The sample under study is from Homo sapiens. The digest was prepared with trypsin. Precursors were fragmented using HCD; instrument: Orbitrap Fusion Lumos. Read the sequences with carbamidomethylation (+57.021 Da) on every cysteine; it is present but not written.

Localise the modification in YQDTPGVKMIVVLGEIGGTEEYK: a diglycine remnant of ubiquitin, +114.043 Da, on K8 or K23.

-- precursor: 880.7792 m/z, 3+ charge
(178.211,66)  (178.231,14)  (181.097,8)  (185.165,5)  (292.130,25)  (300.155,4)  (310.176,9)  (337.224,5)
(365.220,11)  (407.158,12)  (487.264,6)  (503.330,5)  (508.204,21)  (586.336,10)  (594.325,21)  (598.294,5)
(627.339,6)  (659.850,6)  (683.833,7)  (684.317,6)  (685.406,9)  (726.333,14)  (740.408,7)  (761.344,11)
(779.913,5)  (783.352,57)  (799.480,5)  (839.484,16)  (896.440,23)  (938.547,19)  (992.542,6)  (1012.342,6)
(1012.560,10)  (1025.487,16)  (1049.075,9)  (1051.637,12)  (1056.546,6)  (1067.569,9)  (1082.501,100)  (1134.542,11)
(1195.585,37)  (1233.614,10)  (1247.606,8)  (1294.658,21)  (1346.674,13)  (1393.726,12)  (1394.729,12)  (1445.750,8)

The signal assigned to y8 at 896.440, y10 at 1082.501 and y11 at 1195.585 is compatible with K8 and not with K23. YQDTPGVK[GG]MIVVLGEIGGTEEYK, modified at K8.

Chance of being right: 99%
Peak identities: 292.130 -> b2 | 300.155 -> internal LGE | 310.176 -> y2 | 407.158 -> b3 | 508.204 -> b4 | 586.336 -> internal VK[GG]MI | 598.294 -> y11^2 | 726.333 -> y6 | 740.408 -> internal PGVK[GG]MI | 761.344 -> b7 | 779.913 -> b13^2 | 783.352 -> y7 | 896.440 -> y8 | 1025.487 -> y9 | 1082.501 -> y10 | 1134.542 -> b9 | 1195.585 -> y11 | 1247.606 -> b10 | 1294.658 -> y12 | 1346.674 -> b11 | 1393.726 -> y13 | 1394.729 -> y13 iso1 | 1445.750 -> b12